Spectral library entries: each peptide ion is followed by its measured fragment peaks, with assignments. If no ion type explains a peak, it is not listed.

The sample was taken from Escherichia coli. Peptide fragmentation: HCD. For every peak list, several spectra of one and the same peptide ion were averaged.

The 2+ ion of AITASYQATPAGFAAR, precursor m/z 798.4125
120.081 20 F immonium
136.076 24 Y immonium
157.133 32 a2
175.119 32 y1
185.128 31 b2
268.166 26 b3-H2O
286.175 25 b3
339.205 17 b4-H2O
689.373 100 y7
790.419 58 y8
861.458 89 y9
972.498 16 y10-NH3
989.515 71 y10
1152.581 52 y11
1239.608 50 y12
1310.642 20 y13
1411.694 18 y14
Assignment confidence: 99%

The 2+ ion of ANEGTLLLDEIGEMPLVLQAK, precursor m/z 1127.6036
218.150 23 y2
227.176 12 internal-LL
328.198 8 y3-H2O
329.182 11 y3-NH3
346.208 33 y3
455.188 12 b5-H2O
459.293 71 y4
473.200 9 b5
558.289 7 a6
558.362 24 y5
568.271 27 b6-H2O
569.257 40 b6-NH3
586.283 14 b6
681.354 18 b7-H2O
682.339 43 b7-NH3
699.366 18 b7
768.498 100 y7
795.420 22 b8-NH3
899.536 37 y8
927.476 7 b9
1028.573 23 y9
1085.600 100 y10
1198.683 36 y11
1327.724 31 y12
1442.753 69 y13
1555.844 63 y14
1668.919 44 y15
Assignment confidence: 99%

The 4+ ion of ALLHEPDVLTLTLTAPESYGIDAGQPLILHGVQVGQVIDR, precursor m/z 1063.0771
314.135 9 internal-PES
536.297 20 b10-H2O^2+
545.302 17 b10^2+
564.316 15 b5
592.838 17 b11-H2O^2+
643.362 29 b6-H2O
652.368 20 b12^2+
687.383 9 y6
750.429 13 b14-H2O^2+
822.487 13 y15^2+
875.463 26 b8
887.810 14 y25^3+
914.508 10 y8
915.525 11 y8 isotope
950.547 13 y18^2+
988.544 32 b9
1008.058 14 y19^2+
1070.596 24 y10
1071.590 32 b10-H2O
1089.599 16 b10
1093.110 21 y21^2+
1174.637 14 y22^2+
1184.661 9 b11-H2O
1202.678 17 b11
1207.655 24 y11
1218.163 13 y23^2+
1285.718 14 b12-H2O
1303.721 9 b12
1320.739 21 y12
1331.208 100 y25^2+
1366.724 14 y26^2+
1417.250 15 y27^2+
1570.886 13 b15-H2O
1588.894 11 b15
1643.964 29 y15
Assignment confidence: 99%

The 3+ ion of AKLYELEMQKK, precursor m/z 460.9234
101.072 4 Q immonium
102.056 15 E immonium
104.054 8 M immonium
129.103 100 y1-H2O
130.087 4 y1-NH3
136.077 23 Y immonium
147.114 8 y1
200.141 11 b2
249.162 21 internal-LY-CO
260.108 5 internal-MQ
265.120 5 internal-YE-CO
267.659 4 y4^2+
275.210 8 y2
277.157 9 internal-LY
293.115 6 internal-YE
313.226 4 b3
323.175 4 y5-H2O^2+
385.259 3 y3-H2O
386.244 4 y3-NH3
388.723 4 y6^2+
403.269 4 y3
444.240 4 y7-H2O^2+
534.310 18 y4
534.778 12 y8^2+
535.287 6 y8^2+ isotope
591.320 11 y9^2+
605.334 8 b5
645.343 6 y5-H2O
663.354 15 y5
776.439 12 y6
887.471 4 y7-H2O
905.482 13 y7
1068.546 5 y8
Assignment confidence: 99%